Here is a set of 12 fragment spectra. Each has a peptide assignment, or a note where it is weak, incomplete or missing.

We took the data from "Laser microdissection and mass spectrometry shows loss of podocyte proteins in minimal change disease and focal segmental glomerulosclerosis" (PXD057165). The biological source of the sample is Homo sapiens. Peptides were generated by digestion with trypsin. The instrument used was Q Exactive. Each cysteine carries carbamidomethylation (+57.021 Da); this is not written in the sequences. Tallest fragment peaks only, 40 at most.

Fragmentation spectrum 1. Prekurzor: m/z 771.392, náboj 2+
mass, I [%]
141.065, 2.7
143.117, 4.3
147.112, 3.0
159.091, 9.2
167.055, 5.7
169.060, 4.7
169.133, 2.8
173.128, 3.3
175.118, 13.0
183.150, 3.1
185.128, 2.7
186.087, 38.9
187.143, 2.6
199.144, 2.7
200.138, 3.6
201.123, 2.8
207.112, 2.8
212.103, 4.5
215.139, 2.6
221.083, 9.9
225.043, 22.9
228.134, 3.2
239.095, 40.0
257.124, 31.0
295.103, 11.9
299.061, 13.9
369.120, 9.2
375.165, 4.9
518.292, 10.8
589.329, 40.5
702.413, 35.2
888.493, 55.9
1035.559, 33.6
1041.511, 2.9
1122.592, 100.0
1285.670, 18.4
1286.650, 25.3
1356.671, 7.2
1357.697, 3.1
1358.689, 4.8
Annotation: {"y1 +R": 175.118, "y4 +TIE": 518.292, "y5 +A": 589.329, "y6 +L": 702.413, "y7 +W": 888.493, "y8 +F": 1035.559, "y9 +S": 1122.592, "b2 +AN": 186.087, "b3 +A": 257.124, "b2-NH3": 169.060, "int LA": 185.128, "int TI-CO": 187.143, "int TI": 215.139, "imm. W": 159.091}
First choice: ANAYSFWLATIER, confident
Calculated mass: 1540.7674 Da
Backbone bonds with an ion: 9 of 12
From protein: Collagen alpha-1(IV) chain (COL4A1, P02462)
Position in protein: 1626-1638
Termini: one end was not made by the enzyme

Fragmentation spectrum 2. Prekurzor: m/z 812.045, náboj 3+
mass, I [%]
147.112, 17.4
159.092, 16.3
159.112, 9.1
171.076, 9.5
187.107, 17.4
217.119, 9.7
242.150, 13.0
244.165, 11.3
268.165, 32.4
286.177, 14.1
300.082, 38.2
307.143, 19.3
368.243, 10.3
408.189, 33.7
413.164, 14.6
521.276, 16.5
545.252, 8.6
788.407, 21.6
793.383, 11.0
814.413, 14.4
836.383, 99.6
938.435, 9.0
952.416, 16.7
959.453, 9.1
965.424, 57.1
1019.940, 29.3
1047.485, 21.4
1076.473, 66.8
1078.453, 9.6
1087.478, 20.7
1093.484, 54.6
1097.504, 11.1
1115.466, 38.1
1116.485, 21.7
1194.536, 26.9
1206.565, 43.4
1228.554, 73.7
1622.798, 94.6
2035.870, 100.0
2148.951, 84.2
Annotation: {"y1 +K": 147.112, "y2 +C": 307.143, "y3 +T": 408.189, "y4 +I": 521.276, "y7 +GEE": 836.383, "y8 +E": 965.424, "y9 +Q": 1093.484, "y10 +I": 1206.565, "y16": 2035.870, "y17 +L": 2148.951, "b2 +VS": 187.107, "b3 +V": 286.177, "b8": 952.416, "b9 +Y": 1115.466, "b10 +L": 1228.554, "b3-H2O": 268.165, "a2": 159.112, "a9": 1087.478, "int IQ": 242.150}
First choice: VSVLCQENYLIQEGEEITCK with a sodium ion in place of a proton (+21.982 Da) (unlocalised), probable
From protein: Complement factor H (CFH, P08603)
Position in protein: 835-854

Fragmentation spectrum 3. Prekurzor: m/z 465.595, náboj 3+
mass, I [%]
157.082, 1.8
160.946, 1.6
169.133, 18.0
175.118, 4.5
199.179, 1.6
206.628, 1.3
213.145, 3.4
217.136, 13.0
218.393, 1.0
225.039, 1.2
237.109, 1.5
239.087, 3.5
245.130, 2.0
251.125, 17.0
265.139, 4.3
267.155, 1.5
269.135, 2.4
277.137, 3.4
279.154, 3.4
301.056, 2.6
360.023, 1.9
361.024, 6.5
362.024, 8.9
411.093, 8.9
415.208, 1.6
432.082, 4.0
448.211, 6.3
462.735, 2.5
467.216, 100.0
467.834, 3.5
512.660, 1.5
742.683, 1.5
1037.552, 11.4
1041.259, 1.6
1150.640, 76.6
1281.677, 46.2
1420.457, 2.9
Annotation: {"y1 +R": 175.118, "y4 +SGE": 448.211, "y8 2+": 462.735, "y9 +L": 1037.552, "y10 +L": 1150.640, "y11 +M": 1281.677, "b2 +LM": 245.130, "a2": 217.136}
First choice: LMLLLEVISGER, carrying a sodium ion in place of a proton (+21.982 Da) at an undetermined site, probable

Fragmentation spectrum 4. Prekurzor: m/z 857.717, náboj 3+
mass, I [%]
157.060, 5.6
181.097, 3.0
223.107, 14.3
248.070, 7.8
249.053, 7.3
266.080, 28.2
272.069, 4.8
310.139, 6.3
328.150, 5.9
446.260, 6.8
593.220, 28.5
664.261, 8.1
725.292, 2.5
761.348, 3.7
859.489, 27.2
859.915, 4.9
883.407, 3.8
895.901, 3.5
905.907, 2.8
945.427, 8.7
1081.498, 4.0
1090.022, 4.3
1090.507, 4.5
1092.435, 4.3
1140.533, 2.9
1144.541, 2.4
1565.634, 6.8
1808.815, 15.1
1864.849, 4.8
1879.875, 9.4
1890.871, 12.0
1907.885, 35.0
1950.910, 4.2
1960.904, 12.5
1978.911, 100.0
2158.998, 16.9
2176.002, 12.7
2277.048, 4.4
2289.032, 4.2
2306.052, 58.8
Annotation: {"y2 +CS": 266.080, "y5 +PTE": 593.220, "y6 +A": 664.261, "b6": 725.292, "b9 +THE": 1092.435, "b14": 1565.634, "b16 +K[Methyl]T": 1808.815, "b17 +V": 1907.885, "b18 +A": 1978.911, "b21 +PTE": 2306.052, "y2-H2O": 248.070, "b16-H2O 2+": 895.901, "b17-NH3": 1890.871, "b17-H2O 2+": 945.427, "b18-H2O": 1960.904, "b20-H2O": 2158.998, "b21-NH3": 2289.032, "b21-H2O 2+": 1144.541, "a2": 223.107, "a3": 310.139, "a17": 1879.875, "a18": 1950.910, "int PTE": 328.150}
First choice: SYSCQVTHEGSTVEK[Methyl]TVAPTECS, unlikely

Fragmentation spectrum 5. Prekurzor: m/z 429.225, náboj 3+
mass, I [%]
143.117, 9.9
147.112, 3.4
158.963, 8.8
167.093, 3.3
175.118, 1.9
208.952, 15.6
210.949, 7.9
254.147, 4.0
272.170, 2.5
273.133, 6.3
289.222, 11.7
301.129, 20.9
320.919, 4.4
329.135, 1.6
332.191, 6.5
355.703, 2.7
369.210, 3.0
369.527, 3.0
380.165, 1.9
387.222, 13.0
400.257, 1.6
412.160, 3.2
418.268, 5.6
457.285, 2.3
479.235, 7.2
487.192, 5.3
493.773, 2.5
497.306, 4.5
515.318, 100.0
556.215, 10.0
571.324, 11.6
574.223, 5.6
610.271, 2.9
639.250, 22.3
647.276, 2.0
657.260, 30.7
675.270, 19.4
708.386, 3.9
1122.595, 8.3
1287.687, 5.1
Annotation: {"y1 +R": 175.118, "y2 +P": 272.170, "y3 +K": 400.257, "y4 +G": 457.285, "y5 +N": 571.324, "y6 +H": 708.386, "b2 +YH": 301.129, "a2": 273.133}
First choice: YHYIHNGKPR selected as M+1, probable
Calculated mass: 1283.6523 Da
Backbone bonds with an ion: 7 of 9
From protein: Protein kinase C-binding protein NELL1 (NELL1, Q92832)
Position in protein: 127-136

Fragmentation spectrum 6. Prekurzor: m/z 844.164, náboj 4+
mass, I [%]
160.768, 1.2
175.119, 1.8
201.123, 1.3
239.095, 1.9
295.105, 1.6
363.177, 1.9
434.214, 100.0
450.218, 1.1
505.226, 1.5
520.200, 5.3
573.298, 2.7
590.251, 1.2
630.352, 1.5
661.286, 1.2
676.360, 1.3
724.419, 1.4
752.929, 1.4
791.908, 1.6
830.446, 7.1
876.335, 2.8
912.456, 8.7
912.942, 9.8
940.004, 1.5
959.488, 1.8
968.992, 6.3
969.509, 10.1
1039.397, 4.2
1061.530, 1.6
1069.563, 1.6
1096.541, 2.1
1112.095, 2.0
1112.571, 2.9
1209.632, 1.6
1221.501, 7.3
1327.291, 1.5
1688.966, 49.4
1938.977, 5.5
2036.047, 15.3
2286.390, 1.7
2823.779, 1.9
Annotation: {"y1 +R": 175.119, "y5": 573.298, "y7 +K[Formyl]T": 830.446, "y8 +E": 959.488, "y9 +H": 1096.541, "y10 +L": 1209.632, "y15 2+": 912.456, "y16 2+ +L": 968.992, "y17 +V": 2036.047, "b7": 876.335, "b8 +Y": 1039.397, "b8 2+": 520.200, "b10-H2O": 1221.501, "b11-NH3 2+": 661.286}
First choice: RM[Oxidation]PCAEDYLSVVLNQLCVLHEK[Formyl]TPVSDR, unlikely; or RMP[Oxidation]CAEDYLSVVLNQLCVLHEK[Formyl]TPVSDR, unlikely
Too few site-determining ions to place the modification firmly.

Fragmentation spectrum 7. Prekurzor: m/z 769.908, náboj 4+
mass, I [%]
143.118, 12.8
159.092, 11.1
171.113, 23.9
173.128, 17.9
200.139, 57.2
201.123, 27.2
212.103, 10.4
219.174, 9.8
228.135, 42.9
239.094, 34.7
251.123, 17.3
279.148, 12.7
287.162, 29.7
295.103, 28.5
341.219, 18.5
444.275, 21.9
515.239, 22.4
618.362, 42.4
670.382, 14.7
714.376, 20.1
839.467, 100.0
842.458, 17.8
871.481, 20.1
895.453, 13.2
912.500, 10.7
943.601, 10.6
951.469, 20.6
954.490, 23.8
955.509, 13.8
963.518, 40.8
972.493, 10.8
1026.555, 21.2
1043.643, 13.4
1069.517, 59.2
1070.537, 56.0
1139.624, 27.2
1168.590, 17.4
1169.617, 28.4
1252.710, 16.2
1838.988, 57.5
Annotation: none
First choice: none found

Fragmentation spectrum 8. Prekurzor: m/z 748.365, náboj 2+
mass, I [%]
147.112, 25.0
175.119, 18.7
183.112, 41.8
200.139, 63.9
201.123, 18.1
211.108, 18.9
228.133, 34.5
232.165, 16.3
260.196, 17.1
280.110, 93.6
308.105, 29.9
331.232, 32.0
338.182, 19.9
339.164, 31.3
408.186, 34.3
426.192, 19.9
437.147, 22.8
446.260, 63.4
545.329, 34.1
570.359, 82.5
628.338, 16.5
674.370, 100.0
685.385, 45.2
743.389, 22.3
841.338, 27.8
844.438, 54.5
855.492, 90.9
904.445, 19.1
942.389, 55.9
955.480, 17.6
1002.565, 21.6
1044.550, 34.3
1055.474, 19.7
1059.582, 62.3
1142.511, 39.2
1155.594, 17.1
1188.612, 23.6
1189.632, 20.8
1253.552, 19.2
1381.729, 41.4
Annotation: none
First choice: no confident match

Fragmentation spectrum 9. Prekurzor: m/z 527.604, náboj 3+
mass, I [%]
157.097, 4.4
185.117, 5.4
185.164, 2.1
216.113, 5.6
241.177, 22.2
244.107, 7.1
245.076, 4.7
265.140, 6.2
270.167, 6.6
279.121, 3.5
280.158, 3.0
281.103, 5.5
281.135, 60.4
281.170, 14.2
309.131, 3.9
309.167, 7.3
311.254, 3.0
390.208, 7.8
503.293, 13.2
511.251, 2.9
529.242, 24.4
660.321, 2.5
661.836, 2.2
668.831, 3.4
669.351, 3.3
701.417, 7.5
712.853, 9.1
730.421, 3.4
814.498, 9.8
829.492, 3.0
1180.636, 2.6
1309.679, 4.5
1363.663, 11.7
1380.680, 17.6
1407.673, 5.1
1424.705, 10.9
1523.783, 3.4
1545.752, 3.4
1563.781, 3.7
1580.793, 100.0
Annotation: {"y3 +TNR": 390.208, "y4 +L": 503.293, "y6 +NI": 730.421, "y7 +V": 829.492, "y11": 1309.679, "y12 +D": 1424.705, "y12 2+": 712.853, "y13 +V": 1523.783, "b2 +GV": 157.097, "y12-NH3": 1407.673, "precursor": 1580.793}
First choice: GVDEVTIVNILTNR with a calcium ion in place of two protons (+37.947 Da) (unlocalised), probable
From protein: Annexin A2 (ANXA2, P07355)
Position in protein: 50-63

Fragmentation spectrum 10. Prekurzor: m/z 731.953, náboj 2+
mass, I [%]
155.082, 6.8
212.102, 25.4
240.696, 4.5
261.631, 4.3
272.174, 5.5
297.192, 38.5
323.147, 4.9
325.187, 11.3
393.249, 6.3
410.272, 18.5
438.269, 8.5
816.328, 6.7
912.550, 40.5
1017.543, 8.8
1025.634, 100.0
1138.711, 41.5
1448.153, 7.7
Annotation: {"y2 +PR": 272.174, "y8": 912.550, "y9 +I": 1025.634, "y10 +L": 1138.711, "b2 +GP": 155.082, "b3 +G": 212.102, "b4 +L": 325.187, "b5 +L": 438.269, "a4": 297.192, "a5": 410.272}
First choice: GPGLLIDSLVLLPR, probable
Calculated mass: 1461.8919 Da
Backbone bonds with an ion: 6 of 13
From protein: Laminin subunit beta-2 (LAMB2, P55268)
Position in protein: 710-723
Termini: one end was not made by the enzyme

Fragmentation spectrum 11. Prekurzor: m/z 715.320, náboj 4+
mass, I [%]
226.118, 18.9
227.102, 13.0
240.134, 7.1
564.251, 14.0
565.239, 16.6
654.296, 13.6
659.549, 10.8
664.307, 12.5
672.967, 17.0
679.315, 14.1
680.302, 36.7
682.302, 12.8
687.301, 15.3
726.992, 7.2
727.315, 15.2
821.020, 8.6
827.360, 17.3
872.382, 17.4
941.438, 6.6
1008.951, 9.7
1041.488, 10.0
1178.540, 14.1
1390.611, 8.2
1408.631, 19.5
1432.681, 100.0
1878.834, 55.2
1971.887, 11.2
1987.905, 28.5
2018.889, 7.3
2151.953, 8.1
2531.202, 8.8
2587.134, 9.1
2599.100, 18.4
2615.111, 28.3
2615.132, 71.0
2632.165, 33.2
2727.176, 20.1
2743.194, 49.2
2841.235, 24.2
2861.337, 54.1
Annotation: {"y6": 679.315, "b7": 827.360, "b9 +TL": 1041.488, "b10 +H": 1178.540, "b11 2+ +E": 654.296, "b12 +T": 1408.631, "b18 2+": 1008.951, "b18 3+": 672.967, "b19 3+ +Y": 727.315, "b23": 2615.132, "b23 3+": 872.382, "b24 +Q": 2743.194, "y2-H2O": 226.118, "y2-NH3": 227.102, "y5-H2O": 564.251, "y5-NH3": 565.239, "b2-H2O": 240.134, "b12-H2O": 1390.611, "a23": 2587.134}
First choice: KEEDSHTTLHETPTTGN[Deamidated]HYPSNHQP, likely

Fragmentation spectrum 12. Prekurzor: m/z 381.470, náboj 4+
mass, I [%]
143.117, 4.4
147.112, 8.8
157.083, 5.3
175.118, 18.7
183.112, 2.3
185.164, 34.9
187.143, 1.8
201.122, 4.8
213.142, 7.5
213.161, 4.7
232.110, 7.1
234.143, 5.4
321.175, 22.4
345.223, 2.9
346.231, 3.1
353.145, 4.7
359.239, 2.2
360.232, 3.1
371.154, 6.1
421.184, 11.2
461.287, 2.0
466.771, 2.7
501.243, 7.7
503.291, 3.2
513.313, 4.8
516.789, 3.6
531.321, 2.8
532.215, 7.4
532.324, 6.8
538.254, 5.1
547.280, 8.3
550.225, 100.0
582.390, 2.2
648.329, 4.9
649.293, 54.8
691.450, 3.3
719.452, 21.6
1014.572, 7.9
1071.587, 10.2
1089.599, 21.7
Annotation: {"y1 +K": 147.112, "y2 +S": 234.143, "y3 +S": 321.175, "b2 +VL": 213.161, "b5 +K[Methyl]QV": 582.390, "b6 +H": 719.452, "b6 2+": 360.232, "b9 2+ +PDT": 516.789, "b10 +G": 1089.599, "b9-H2O": 1014.572, "b10-H2O": 1071.587, "a2": 185.164, "int PDTG": 371.154}
First choice: VLK[Methyl]QVHPDTGISSK, probable
Calculated mass: 1521.8515 Da
Backbone bonds with an ion: 8 of 13